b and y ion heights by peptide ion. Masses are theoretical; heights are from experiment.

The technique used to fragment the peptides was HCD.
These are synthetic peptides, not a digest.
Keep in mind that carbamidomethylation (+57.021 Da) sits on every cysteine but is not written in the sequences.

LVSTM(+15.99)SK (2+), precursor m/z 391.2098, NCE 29
147.113, 31 = y_1
213.160, 18 = b_2
234.145, 12 = y_2
381.180, 14 = y_3
482.228, 9 = y_4
569.260, 100 = y_5
668.328, 21 = y_6

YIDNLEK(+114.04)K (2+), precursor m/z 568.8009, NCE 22
147.113, 5 = y_1
277.155, 31 = b_2
389.251, 8 = y_2
392.182, 8 = b_3
430.727, 2 = y_6^2
487.269, 5 = y_7^2
506.225, 5 = b_4
518.293, 15 = y_3
619.309, 5 = b_5
631.377, 5 = y_4
745.420, 14 = y_5
748.351, 3 = b_6
860.447, 100 = y_6
973.531, 7 = y_7
990.489, 5 = b_7

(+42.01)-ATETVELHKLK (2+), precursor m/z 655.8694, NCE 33
147.113, 72 = y_1
215.103, 66 = b_2
260.197, 54 = y_2
344.145, 50 = b_3
388.292, 61 = y_3
445.193, 38 = b_4
484.300, 39 = y_8^2
525.351, 61 = y_4
544.261, 9 = b_5
548.822, 22 = y_9^2
599.346, 68 = y_10^2
767.477, 100 = y_6
866.546, 73 = y_7
967.594, 99 = y_8
1051.542, 22 = b_9
1096.636, 33 = y_9
1164.626, 14 = b_10

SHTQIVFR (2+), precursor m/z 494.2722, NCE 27
175.119, 6 = y_1
225.098, 100 = b_2
322.187, 5 = y_2
326.146, 13 = b_3
421.256, 7 = y_3
450.756, 21 = y_7^2
454.204, 3 = b_4
534.340, 9 = y_4
567.289, 3 = b_5
662.398, 22 = y_5
666.357, 2 = b_6
763.446, 60 = y_6